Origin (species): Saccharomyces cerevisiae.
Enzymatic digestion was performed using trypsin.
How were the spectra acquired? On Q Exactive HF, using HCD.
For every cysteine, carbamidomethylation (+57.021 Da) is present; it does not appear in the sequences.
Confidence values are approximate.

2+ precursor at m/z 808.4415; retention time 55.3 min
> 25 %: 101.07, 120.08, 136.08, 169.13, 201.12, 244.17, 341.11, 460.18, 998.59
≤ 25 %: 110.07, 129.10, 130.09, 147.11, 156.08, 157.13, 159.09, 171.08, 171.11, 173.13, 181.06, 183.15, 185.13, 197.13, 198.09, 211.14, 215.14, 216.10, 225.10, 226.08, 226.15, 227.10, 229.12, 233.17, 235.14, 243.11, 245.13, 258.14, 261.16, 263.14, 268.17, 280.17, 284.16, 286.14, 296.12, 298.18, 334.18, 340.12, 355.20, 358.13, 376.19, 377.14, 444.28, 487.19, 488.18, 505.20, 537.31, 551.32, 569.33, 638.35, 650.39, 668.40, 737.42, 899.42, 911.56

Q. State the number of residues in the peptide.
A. It has 15 residues.

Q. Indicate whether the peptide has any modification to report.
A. No modification to report.

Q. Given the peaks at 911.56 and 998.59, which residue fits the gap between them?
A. Gap: 87.03 | Match: serine (S) | Residue mass: 87.03

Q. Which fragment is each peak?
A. 147.11 (y1), 244.17 (y2), 444.28 (y4), 911.56 (y9), 998.59 (y10), 243.11 (b2), 505.20 (b4), 129.10 (y1-H2O), 130.09 (y1-NH3), 226.15 (y2-H2O), 225.10 (b2-H2O), 226.08 (b2-NH3), 340.12 (b3-H2O), 341.11 (b3-NH3), 487.19 (b4-H2O), 488.18 (b4-NH3), 101.07 (a1), 169.13 (internal VP-CO), 171.11 (internal LG), 173.13 (internal IS-CO), 183.15 (internal PL-CO), 197.13 (internal VP), 201.12 (internal IS), 211.14 (internal PL), 215.14 (internal LT), 233.17 (internal FI-CO), 258.14 (internal LGS), 261.16 (internal FI), 268.17 (internal PLG), 280.17 (internal ISP-H2O), 298.18 (internal ISP), 355.20 (internal SPLG), 376.19 (internal DFI), 377.14 (internal NDF), 569.33 (internal PLGSLT), 120.08 (Imm-F)

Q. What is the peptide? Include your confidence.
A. QNDFISPLGSLTVPK
P(correct): 99%